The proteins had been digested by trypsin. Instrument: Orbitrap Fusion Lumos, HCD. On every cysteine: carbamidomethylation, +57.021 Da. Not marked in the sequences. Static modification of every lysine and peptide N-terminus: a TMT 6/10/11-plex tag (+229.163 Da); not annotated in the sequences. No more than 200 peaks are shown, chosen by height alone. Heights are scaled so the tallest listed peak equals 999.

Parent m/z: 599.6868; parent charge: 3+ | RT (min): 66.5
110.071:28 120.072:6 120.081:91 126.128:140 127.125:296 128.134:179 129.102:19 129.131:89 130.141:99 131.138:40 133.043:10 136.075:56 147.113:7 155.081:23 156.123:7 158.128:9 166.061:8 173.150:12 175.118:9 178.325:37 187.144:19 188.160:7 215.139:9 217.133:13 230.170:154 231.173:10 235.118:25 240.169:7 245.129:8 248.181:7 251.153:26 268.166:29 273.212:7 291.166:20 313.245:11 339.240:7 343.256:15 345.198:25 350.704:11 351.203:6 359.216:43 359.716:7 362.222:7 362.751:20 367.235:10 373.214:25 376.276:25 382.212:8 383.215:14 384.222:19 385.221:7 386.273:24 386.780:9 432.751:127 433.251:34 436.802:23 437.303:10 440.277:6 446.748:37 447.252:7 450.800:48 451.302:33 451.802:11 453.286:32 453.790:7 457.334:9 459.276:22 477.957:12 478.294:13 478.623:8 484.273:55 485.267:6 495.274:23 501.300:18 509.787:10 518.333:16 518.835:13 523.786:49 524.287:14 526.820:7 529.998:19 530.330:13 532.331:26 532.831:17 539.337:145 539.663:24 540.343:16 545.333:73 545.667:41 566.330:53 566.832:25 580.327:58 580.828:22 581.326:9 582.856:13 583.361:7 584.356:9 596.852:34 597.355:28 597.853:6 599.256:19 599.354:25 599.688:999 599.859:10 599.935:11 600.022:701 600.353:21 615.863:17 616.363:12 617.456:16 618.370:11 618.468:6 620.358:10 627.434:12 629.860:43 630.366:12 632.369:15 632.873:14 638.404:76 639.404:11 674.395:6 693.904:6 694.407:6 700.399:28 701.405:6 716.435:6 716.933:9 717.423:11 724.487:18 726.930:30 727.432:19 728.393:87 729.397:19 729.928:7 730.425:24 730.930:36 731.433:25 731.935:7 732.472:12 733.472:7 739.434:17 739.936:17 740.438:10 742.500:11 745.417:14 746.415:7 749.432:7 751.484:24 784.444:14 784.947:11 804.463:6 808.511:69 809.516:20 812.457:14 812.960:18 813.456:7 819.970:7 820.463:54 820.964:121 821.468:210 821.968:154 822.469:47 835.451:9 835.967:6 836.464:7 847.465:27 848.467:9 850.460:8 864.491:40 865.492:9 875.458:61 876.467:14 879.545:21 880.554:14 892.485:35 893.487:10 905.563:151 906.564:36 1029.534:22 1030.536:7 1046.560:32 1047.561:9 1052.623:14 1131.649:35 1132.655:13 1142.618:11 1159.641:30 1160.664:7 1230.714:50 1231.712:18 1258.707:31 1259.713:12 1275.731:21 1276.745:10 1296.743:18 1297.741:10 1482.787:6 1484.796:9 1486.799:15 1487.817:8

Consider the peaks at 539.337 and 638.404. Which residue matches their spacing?
The separation is 99.067, consistent with valine (V) at residue mass 99.068.

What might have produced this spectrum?
DRPFFPGLVKY
ID confidence: confident
Lower-ranked matches: none

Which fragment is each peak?
539.337 (y2+) | 638.404 (y3+) | 751.484 (y4+) | 808.511 (y5+) | 905.563 (y6+) | 453.286 (y6++) | 1052.623 (y7+) | 526.820 (y7++) | 1296.743 (y9+) | 726.930 (y10++) | 345.198 (b1+) | 501.300 (b2+) | 251.153 (b2++) | 745.417 (b4+) | 373.214 (b4++) | 892.485 (b5+) | 446.748 (b5++) | 495.274 (b6++) | 1046.560 (b7+) | 523.786 (b7++) | 1159.641 (b8+) | 580.327 (b8++) | 1258.707 (b9+) | 629.860 (b9++) | 484.273 (b2-NH3+) | 291.166 (b3-NH3++) | 728.393 (b4-NH3+) | 875.458 (b5-NH3+) | 1029.534 (b7-NH3+) | 1142.618 (b8-NH3+) | 717.423 (a4+) | 864.491 (a5+) | 1131.649 (a8+) | 1230.714 (a9+) | 599.688 (p+++) | 155.081 (internal PG) | 217.133 (internal PF-CO) | 245.129 (internal PF) | 268.166 (internal PGL) | 367.235 (internal PGLV) | 457.334 (internal VK) | 627.434 (internal GLVK) | 724.487 (internal PGLVK) | 120.081 (imm F) | 136.075 (imm Y) | 230.170 (whole tag) | 126.128 (tag reporter) | 127.125 (tag reporter) | 128.134 (tag reporter) | 129.131 (tag reporter) | 130.141 (tag reporter) | 131.138 (tag reporter) | 231.173 (whole tag 13C) | 447.252 (b5++ 13C) | 453.790 (y6++ 13C) | 524.287 (b7++ 13C) | 540.343 (y2+ 13C) | 580.828 (b8++ 13C) | 581.326 (b8++ 13C2) | 600.022 (p+++ 13C) | 600.353 (p+++ 13C2) | 630.366 (b9++ 13C) | 639.404 (y3+ 13C) | 727.432 (y10++ 13C) | 729.397 (b4-NH3+ 13C) | 746.415 (b4+ 13C) | 809.516 (y5+ 13C) | 865.492 (a5+ 13C) | 876.467 (b5-NH3+ 13C) | 893.487 (b5+ 13C) | 906.564 (y6+ 13C) | 1030.536 (b7-NH3+ 13C) | 1047.561 (b7+ 13C) | 1132.655 (a8+ 13C) | 1231.712 (a9+ 13C) | 1259.713 (b9+ 13C) | 1297.741 (y9+ 13C)

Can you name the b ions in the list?
b1, b2, b4, b5, b6, b7, b8 and b9.

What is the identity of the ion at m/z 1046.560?
At m/z 1046.560: b7+, corresponding to the first 7 residues (DRPFFPG), charge 1+.

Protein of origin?
Putative nucleoside diphosphate kinase (NME2P1, O60361), residues 42 to 52; the same sequence is also encoded elsewhere (other genes: 1).